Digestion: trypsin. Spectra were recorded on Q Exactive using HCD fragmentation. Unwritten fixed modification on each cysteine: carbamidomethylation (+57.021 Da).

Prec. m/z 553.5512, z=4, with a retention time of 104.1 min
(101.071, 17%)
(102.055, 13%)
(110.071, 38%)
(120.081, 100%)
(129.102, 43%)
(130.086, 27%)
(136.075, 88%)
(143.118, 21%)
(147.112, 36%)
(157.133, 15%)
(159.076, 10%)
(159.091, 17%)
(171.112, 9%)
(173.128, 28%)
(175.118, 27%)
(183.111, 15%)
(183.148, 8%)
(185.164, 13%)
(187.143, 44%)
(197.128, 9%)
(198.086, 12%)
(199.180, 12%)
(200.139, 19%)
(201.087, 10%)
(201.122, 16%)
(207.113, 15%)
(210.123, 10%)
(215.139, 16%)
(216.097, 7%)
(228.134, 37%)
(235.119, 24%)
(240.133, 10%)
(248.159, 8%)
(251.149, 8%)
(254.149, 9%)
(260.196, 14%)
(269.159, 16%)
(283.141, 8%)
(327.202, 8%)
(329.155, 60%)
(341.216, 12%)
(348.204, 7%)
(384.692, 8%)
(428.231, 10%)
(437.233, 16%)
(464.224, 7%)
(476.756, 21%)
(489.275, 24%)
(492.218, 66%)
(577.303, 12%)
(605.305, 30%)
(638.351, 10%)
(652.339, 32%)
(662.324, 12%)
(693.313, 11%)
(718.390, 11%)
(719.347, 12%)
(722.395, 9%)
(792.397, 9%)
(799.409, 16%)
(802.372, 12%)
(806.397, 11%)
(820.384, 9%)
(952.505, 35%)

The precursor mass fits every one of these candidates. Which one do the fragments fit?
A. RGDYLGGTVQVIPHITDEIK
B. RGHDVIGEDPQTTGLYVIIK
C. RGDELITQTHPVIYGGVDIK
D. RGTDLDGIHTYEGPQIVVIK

Selected: A, RGDYLGGTVQVIPHITDEIK.

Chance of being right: 0.99
Peak annotations:
- 147.112: y1
- 260.196: y2
- 718.390: y6
- 428.231: y7++
- 952.505: y8
- 476.756: y8++
- 329.155: b3
- 492.218: b4
- 605.305: b5
- 662.324: b6
- 719.347: b7
- 820.384: b8
- 129.102: y1-H2O
- 130.086: y1-NH3
- 638.351: y11-NH3++
- 464.224: a4
- 577.303: a5
- 792.397: a8
- 198.086: GGT-H2O internal
- 216.097: GGT internal
- 228.134: LGG internal
- 327.202: VQV internal
- 341.216: QVI internal
- 348.204: IPH internal
- 693.313: PHITDE internal
- 101.071: Q immonium
- 102.055: E immonium
- 110.071: H immonium
- 136.075: Y immonium